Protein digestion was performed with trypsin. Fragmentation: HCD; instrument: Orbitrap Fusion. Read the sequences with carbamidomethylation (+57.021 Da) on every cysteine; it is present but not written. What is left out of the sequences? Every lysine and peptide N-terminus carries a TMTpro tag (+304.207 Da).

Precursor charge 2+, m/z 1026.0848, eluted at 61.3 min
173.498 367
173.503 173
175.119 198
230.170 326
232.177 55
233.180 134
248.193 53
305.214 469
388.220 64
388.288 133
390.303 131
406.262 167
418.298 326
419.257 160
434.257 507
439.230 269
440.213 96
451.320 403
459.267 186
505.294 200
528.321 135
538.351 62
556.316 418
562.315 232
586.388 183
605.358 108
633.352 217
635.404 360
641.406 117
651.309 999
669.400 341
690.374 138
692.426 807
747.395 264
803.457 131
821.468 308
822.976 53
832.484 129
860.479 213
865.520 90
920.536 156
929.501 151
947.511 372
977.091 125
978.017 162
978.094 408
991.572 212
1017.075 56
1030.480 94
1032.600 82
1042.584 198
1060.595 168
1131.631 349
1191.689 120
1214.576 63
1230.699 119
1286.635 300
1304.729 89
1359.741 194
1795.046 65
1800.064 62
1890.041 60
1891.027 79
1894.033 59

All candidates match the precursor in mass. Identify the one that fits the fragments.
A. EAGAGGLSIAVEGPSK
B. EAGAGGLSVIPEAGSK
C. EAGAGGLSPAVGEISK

Choice A, EAGAGGLSIAVEGPSK. Ion matches (b and y): 20 for A, 11 for B and 11 for C.

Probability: 99%
What each peak is: 305.214 is intact tag, 406.262 is a1, 434.257 is b1, 451.320 is y1, 505.294 is b2, 538.351 is y2, 562.315 is b3, 605.358 is a4, 633.352 is b4, 635.404 is y3, 690.374 is b5, 692.426 is y4, 747.395 is b6, 803.457 is y5-H2O, 821.468 is y5, 832.484 is a7, 860.479 is b7, 920.536 is y6, 929.501 is b8-H2O, 947.511 is b8, 991.572 is y7, 1017.075 is precursor-H2O 2+, 1032.600 is a9, 1042.584 is b9-H2O, 1060.595 is b9, 1131.631 is b10, 1191.689 is y9, 1230.699 is b11, 1359.741 is b12